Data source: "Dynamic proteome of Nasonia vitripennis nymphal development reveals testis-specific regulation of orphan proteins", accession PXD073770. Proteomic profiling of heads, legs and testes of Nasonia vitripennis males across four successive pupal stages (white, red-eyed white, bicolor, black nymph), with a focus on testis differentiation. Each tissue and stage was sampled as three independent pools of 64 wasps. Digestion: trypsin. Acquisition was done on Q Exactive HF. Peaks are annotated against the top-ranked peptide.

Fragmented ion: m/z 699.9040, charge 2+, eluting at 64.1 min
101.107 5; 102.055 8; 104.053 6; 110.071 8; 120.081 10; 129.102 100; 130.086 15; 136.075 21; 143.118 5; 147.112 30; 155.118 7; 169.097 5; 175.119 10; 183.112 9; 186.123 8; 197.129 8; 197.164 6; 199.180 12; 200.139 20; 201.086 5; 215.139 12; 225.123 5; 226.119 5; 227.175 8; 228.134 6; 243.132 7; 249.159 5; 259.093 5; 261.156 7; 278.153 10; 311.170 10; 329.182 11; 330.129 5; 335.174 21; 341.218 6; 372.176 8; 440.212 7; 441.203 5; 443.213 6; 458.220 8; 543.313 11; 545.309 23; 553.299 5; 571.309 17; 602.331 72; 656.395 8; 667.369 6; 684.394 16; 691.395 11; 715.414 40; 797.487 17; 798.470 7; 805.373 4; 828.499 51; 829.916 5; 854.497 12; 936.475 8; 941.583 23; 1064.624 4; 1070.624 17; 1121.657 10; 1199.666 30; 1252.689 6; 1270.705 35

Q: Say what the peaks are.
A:
y1+ +K: 147.11
y2+ +M: 278.15
y3+ +G: 335.17
y5+ +PL: 545.31
y6+ +G: 602.33
y7+ +L: 715.41
y8+ +L: 828.50
y9+ +I: 941.58
y10+ +E: 1070.62
y11+ +E: 1199.67
y12+ +A: 1270.71
b2+ +KA: 200.14
b3+ +E: 329.18
b4+ +E: 458.22
b5+ +I: 571.31
b6+ +L: 684.39
b8+ +LG: 854.50
b10+ +PL: 1064.62
b11+ +G: 1121.66
b12+ +M: 1252.69
y1-H2O+: 129.10
y1-NH3+: 130.09
b2-NH3+: 183.11
b3-H2O+: 311.17
b4-H2O+: 440.21
b5-H2O+: 553.30
b6-NH3+: 667.37
a1+: 101.11
a5+: 543.31
a6+: 656.40
p-NH3++: 691.40
IL-CO internal: 199.18
AE internal: 201.09
EI-CO internal: 215.14
EI-H2O internal: 225.12
IL internal: 227.18
EI internal: 243.13
EE internal: 259.09
AEE internal: 330.13
EEI internal: 372.18
AEEI internal: 443.21
imm(E): 102.06
imm(M): 104.05

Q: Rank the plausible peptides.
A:
* KAEEILLGPLGMK | firm

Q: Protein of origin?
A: Glycogen debranching enzyme (A0A7M7IZC2), residues 1475 to 1487; number of other genes with the same peptide: 2.

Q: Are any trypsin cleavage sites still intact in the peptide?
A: Uncut after K1; total 1.

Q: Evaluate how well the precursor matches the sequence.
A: Error in ppm: -1.3 (calculated m/z 699.9049).

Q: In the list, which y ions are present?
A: y1, y2, y3, y5, y6, y7, y8, y9, y10, y11 and y12.